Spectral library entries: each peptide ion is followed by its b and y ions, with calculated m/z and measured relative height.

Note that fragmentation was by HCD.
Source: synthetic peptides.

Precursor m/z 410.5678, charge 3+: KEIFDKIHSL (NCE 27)
> (110.071,18) immonium H
> (132.102,55) y1
> (219.134,100) y2
> (258.145,8) b2
> (299.190,26) y5 2+
> (356.193,53) y3
> (356.703,8) y6 2+
> (371.229,37) b3
> (430.237,34) y7 2+
> (469.277,45) y4
> (486.779,37) y8 2+
> (506.285,82) b8 2+
> (518.297,24) b4
> (549.801,37) b9 2+
> (551.301,87) y9 2+
> (597.372,32) y5
> (633.324,34) b5
> (712.399,39) y6
> (761.419,5) b6
> (859.467,63) y7
> (874.503,3) b7

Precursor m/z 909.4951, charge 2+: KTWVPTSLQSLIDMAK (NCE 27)
> (147.113,5) y1
> (218.150,5) y2
> (230.150,8) b2
> (349.190,8) y3
> (416.229,7) b3
> (464.217,8) y4
> (515.298,73) b4
> (521.290,2) b9 2+
> (577.301,3) y5
> (612.350,2) b5
> (652.350,13) y12 2+
> (701.884,3) y13 2+
> (735.404,5) b13 2+
> (777.417,4) y7
> (794.924,3) y14 2+
> (836.442,3) b15 2+
> (845.448,2) y15 2+
> (905.476,4) y8
> (913.514,2) b8
> (1018.560,3) y9
> (1041.573,2) b9
> (1105.592,3) y10
> (1206.640,2) y11
> (1241.689,2) b11
> (1303.693,100) y12
> (1354.773,2) b12
> (1402.761,7) y13
> (1469.800,2) b13

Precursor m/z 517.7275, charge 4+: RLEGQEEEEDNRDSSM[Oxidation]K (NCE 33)
> (147.113,21) y1
> (270.192,59) b2
> (292.661,9) b5 2+
> (294.148,8) y2
> (357.182,6) b6 2+
> (370.174,5) y6 2+
> (381.180,6) y3
> (399.235,94) b3
> (427.195,45) y7 2+
> (456.257,71) b4
> (468.212,17) y4
> (484.709,34) y8 2+
> (549.230,61) y9 2+
> (583.239,6) y5
> (584.315,100) b5
> (613.751,82) y10 2+
> (678.273,68) y11 2+
> (713.358,53) b6
> (742.794,31) y12 2+
> (842.400,11) b7
> (853.383,6) y7
> (968.410,5) y8

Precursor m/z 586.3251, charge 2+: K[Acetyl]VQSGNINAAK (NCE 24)
> (147.113,9) y1
> (218.150,8) y2
> (270.181,73) b2
> (289.187,3) y3
> (398.240,23) b3
> (403.230,9) y4
> (451.738,4) y9 2+
> (485.272,3) b4
> (630.357,3) y6
> (687.378,15) y7
> (769.420,3) b7
> (774.410,44) y8
> (902.469,100) y9
> (1001.537,11) y10
> (1025.537,4) b10

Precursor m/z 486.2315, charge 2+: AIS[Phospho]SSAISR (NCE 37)
> (175.119,85) y1
> (185.128,35) b2
> (262.151,41) y2
> (267.156,2) y5 2+
> (352.127,7) b3
> (375.235,38) y3
> (446.272,60) y4
> (533.304,91) y5
> (620.336,100) y6
> (787.335,18) y7

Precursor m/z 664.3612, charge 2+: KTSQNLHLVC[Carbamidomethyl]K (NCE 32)
> (147.113,29) y1
> (307.143,100) y2
> (405.217,38) b7 2+
> (406.212,30) y3
> (461.759,30) b8 2+
> (511.293,13) b9 2+
> (519.296,20) y4
> (549.790,15) y9 2+
> (591.308,16) b10 2+
> (600.314,27) y10 2+
> (656.355,41) y5
> (672.367,13) b6
> (769.439,9) y6
> (809.426,20) b7
> (883.482,14) y7
> (922.510,24) b8
> (1021.579,48) b9
> (1199.620,18) y10